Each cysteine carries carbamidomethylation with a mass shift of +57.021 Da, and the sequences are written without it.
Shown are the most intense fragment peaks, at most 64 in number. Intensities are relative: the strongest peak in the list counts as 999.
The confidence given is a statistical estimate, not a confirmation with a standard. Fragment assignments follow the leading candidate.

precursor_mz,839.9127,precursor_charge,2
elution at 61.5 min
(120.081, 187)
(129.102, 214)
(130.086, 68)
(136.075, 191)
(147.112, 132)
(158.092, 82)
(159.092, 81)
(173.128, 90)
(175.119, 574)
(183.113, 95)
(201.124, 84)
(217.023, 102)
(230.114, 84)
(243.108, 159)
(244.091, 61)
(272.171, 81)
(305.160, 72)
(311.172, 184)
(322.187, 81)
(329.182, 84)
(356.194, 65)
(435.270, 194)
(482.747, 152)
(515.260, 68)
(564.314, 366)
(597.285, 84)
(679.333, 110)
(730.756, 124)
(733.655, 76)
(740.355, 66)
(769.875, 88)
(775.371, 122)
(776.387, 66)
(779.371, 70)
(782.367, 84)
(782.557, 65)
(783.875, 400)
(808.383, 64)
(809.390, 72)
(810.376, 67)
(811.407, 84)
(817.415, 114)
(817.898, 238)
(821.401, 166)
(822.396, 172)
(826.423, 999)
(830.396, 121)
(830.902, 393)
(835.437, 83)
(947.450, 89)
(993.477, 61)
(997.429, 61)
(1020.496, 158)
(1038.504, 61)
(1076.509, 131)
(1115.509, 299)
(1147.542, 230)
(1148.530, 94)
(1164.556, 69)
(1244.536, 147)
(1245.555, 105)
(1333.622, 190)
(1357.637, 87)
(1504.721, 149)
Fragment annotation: {"175.119": "y1", "830.902": "prec-H2O++", "564.314": "y4", "1115.509": "b9", "1147.542": "y9-NH3", "435.270": "y3", "1333.622": "y10-NH3", "120.081": "imm F", "311.172": "b3-H2O", "482.747": "y7++", "1504.721": "b12", "1244.536": "b10", "1076.509": "y8-NH3", "679.333": "y5", "183.113": "b2-H2O", "173.128": "a2", "947.450": "y7-NH3", "1357.637": "b11", "329.182": "b3", "201.124": "b2", "230.114": "internal TQ", "835.437": "y6", "158.092": "y1-NH3", "322.187": "y2", "159.092": "imm W", "305.160": "y2-NH3", "1164.556": "y9", "515.260": "b4"}
Putative peptide: VTQWAEERDELFR [99%]
Modified residues: none
Cleavages seen: 10 of 12
Neutral mass: 1677.811 Da
Order not shown by the fragments: V1-T2, A5-E6

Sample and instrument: In terms of species, the sample is from Mus musculus. Conditions of this sample: strain: C57BL/6; material: jejunum enterocytes. Enzyme used for proteolysis: trypsin. Fragmented by HCD.